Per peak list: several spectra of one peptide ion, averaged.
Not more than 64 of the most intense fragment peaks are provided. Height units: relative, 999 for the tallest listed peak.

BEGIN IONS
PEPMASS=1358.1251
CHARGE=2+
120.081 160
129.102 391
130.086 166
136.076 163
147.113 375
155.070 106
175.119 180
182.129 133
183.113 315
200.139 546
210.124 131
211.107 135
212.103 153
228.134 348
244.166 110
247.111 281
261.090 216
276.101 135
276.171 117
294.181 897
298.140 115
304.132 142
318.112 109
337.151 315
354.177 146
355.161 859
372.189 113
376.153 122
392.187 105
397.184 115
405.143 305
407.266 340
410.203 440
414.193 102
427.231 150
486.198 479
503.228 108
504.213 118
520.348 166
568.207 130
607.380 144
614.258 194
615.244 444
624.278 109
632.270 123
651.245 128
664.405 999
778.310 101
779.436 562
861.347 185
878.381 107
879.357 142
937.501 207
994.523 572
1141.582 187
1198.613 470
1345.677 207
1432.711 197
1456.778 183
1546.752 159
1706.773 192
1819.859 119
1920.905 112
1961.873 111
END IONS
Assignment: QVSGMEYTLC(+57.02)NSFGFGGTN(+0.98)GSLIFK
Match probability: 99%
Theoretical neutral mass: 2714.2356 Da; Intensity explained: 76%; Backbone bonds with an ion: 21 of 24; Protein: 3-oxoacyl-[acyl-carrier-protein] synthase 2 (fabF, P0AAI5); Protein positions: 387-411; Taxon: Escherichia coli; Order taken from the database: Q1-V2, S3-G4, G17-T18
Peak annotations: y6 664.405 | y2 294.181 | b4-NH3 355.161 | y10 994.523 | y7 779.436 | a2 200.139 | b5-NH3 486.198 | y12 1198.613 | b6-NH3 615.244 | y1-H2O 129.102 | y1 147.113 | b2 228.134 | y3 407.266 | internal-SGME 405.143 | internal-ME 261.090 | y9 937.501 | y13 1345.677 | y14 1432.711 | b6-H2O 614.258 | y16 1706.773 | y11 1141.582 | y1-NH3 130.086 | y4 520.348 | Imm-Y 136.076 | Imm-F 120.081 | y15 1546.752 | b4-H2O 354.177 | y5 607.380 | b8-NH3 879.357 | internal-SGM 276.101 | b2-NH3 211.107 | b2-H2O 210.124 | b6 632.270 | y17 1819.859 | y2-H2O 276.171 | b3-NH3 298.140 | b4 372.189 | y18 1920.905 | internal-GME 318.112 | b5 503.228 | b8-H2O 878.381 | b7-NH3 778.310

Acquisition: Source organism: Escherichia coli. MS2 fragmentation method: HCD.